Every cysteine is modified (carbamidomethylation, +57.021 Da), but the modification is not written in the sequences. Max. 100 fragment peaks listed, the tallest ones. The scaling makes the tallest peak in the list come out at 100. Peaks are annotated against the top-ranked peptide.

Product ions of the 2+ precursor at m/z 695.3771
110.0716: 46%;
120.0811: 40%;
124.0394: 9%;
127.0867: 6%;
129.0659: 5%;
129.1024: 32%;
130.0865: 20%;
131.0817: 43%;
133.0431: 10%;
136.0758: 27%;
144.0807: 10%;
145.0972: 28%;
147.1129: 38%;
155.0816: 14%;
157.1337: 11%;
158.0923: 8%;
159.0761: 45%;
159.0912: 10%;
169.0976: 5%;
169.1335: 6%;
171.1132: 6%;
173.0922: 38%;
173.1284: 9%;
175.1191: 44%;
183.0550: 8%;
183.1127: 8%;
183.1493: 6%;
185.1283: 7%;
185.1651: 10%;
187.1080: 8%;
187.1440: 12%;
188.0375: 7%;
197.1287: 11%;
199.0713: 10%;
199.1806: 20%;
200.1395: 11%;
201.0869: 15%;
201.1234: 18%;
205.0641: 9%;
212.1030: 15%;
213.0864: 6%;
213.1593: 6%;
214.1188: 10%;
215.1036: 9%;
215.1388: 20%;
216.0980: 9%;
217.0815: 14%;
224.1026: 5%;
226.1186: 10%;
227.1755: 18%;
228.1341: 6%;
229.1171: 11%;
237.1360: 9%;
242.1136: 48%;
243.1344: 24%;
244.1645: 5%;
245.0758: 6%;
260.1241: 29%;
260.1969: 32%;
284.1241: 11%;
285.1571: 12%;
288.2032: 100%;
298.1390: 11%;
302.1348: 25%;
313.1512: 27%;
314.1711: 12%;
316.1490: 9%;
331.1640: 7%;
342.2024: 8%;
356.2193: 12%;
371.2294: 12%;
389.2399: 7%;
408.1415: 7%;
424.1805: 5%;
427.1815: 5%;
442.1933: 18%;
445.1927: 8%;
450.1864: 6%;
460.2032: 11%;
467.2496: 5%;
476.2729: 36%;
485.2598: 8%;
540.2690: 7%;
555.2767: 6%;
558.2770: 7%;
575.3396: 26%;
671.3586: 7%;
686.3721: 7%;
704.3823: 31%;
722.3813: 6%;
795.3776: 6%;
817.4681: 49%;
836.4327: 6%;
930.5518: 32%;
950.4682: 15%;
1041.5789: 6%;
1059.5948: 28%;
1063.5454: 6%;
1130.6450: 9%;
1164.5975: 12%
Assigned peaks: 147.1129 y1 +K | 260.1969 y2 +I | 389.2399 y3 +E | 476.2729 y4 +S | 575.3396 y5 +V | 704.3823 y6 +E | 817.4681 y7 +L | 930.5518 y8 +I | 1059.5948 y9 +E | 159.0761 b2 +SA | 260.1241 b3 +T | 331.1640 b4 +A | 460.2032 b5 +E | 686.3721 b7 +IL | 129.1024 y1-H2O | 130.0865 y1-NH3 | 371.2294 y3-H2O | 1041.5789 y9-H2O | 242.1136 b3-H2O | 313.1512 b4-H2O | 442.1933 b5-H2O | 555.2767 b6-H2O | 131.0817 a2 | 284.1241 int. TAE-H2O | 298.1390 int. EVS-H2O | 302.1348 int. TAE | 314.1711 int. AEI | 316.1490 int. EVS | 342.2024 int. LEV | 356.2193 int. EIL | 445.1927 int. EVSE | 485.2598 int. EILE
Candidate peptides:
1. SATAEILEVSEIK [99%]
PTMs: none
Monoisotopic mass: 1388.7399 Da
Explained intensity: 44%
Bonds covered: 11 of 12
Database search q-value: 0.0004

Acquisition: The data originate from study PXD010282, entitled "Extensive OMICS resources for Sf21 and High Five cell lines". Species in the dataset: Spodoptera frugiperda and Trichoplusia ni. Experimental condition: strain: Sf21; material: cells; extract: tryptic peptides, high pH reversed-phase prefractionated; method: MaxQuant Andromeda peak list, HCD FTMS. The protease here was trypsin. Peaks come from MaxQuant's processed lists, in which most multiply charged fragments are given as 1+.